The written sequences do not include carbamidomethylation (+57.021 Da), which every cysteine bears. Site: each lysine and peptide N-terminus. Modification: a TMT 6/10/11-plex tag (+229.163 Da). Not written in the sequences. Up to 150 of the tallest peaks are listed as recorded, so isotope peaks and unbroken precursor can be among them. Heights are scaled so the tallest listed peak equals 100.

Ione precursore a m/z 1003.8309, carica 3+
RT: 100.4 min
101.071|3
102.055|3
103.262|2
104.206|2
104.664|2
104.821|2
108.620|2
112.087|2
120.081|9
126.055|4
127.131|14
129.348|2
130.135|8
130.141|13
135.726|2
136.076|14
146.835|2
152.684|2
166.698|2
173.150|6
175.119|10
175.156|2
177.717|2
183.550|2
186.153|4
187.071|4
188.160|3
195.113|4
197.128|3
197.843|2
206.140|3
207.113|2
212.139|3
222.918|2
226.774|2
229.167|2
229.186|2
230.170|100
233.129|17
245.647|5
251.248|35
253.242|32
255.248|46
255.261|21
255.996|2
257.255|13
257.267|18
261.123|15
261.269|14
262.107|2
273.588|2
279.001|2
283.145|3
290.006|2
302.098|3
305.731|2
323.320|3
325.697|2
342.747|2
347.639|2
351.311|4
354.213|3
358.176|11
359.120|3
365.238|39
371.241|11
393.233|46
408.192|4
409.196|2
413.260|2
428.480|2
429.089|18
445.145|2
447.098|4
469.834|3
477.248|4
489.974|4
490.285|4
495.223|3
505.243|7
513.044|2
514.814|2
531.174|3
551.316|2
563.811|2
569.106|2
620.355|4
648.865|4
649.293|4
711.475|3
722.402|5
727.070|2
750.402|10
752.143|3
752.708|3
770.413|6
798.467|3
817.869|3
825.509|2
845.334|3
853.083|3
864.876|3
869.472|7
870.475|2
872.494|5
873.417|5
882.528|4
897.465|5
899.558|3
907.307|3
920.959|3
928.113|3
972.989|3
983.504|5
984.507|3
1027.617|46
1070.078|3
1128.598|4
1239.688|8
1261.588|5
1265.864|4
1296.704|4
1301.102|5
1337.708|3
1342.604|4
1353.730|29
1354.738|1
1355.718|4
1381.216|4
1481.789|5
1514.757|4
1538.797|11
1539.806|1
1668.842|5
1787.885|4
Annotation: Q immonium at 101.071, E immonium at 102.055, R-NH3 immonium at 112.087, F immonium at 120.081, reporter ion at 127.131, reporter ion at 130.135, reporter ion at 130.141, Y immonium at 136.076, y1 at 175.119, tag ion at 230.170, int(EGD) at 302.098, y3-NH3 at 354.213, int(PPY) at 358.176, int(GEGD) at 359.120, a1 at 365.238, y3 at 371.241, b1 at 393.233, int(PYF) at 408.192, int(PYF)+i at 409.196, y5-NH3^2 at 413.260, b2 at 490.285, int(PYFS) at 495.223, int(PPYF) at 505.243, y9^2 at 620.355, y10^2 at 648.865, int(PPYFSG) at 649.293, y4-NH3 at 711.475, a4 at 722.402, b4 at 750.402, y5-NH3 at 825.509, a5 at 869.472, a5+i at 870.475, y6-NH3 at 882.528, b5 at 897.465, y6 at 899.558, y7 at 1027.617, y9 at 1239.688, y10 at 1296.704, b10 at 1342.604, y11 at 1353.730, y11+i at 1354.738, y12 at 1481.789, y13 at 1538.797, y13+i at 1539.806
Suggested sequence: YPPYFSGEGDEGQGGPDQGNKPVR
Certainty: confident
Not ruled out: none found
Modifications: only the fixed ones
Elemental formula: C127[13C]8H199N33[15N]2O43
Backbone bonds with an ion: 14 of 23
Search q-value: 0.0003
Source protein: Y box binding protein 1 (A0A3Q2DM49)
Position in protein: 187-210
Taxon: Cyprinodon variegatus
Measured neutral mass: 3008.471 Da
Order not shown by the fragments: P3-Y4, S6-D10, P16-D17, G19-K21, P22-V23

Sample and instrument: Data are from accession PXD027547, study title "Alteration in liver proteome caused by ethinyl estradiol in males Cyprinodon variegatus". Taxonomy: Cyprinodon variegatus. The proteins underwent trypsin digestion. What were the spectra measured on? LTQ Orbitrap Elite.